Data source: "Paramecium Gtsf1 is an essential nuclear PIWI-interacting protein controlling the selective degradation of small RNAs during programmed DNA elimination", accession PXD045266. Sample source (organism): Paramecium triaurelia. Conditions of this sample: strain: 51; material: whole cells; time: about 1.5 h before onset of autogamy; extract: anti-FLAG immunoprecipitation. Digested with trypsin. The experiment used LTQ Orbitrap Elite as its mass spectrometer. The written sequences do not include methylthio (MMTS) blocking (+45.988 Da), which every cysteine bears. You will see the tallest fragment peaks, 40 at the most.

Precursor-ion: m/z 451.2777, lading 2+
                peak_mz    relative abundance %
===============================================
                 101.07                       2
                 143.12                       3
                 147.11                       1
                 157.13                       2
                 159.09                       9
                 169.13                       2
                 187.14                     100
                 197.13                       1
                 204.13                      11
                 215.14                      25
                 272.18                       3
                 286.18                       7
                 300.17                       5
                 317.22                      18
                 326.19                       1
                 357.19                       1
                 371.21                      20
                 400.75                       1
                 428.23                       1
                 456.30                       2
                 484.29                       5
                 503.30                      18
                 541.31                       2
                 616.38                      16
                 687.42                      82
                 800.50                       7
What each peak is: y1 (147.11), imm(W) (159.09), a2 (187.14), b2-H2O (197.13), y2 (204.13), b2 (215.14), LW-CO internal (272.18), b3 (286.18), LW internal (300.17), y3 (317.22), WLG internal (357.19), ALW internal (371.21), y7++ (400.75), LALW internal (484.29), y4 (503.30), y5 (616.38), y6 (687.42), y7 (800.50)
Call: TLALWLGK [about even]; else TLAIWLGK [about even]
These differ only by I and L, which have the same mass.
Observed mass: 900.541 Da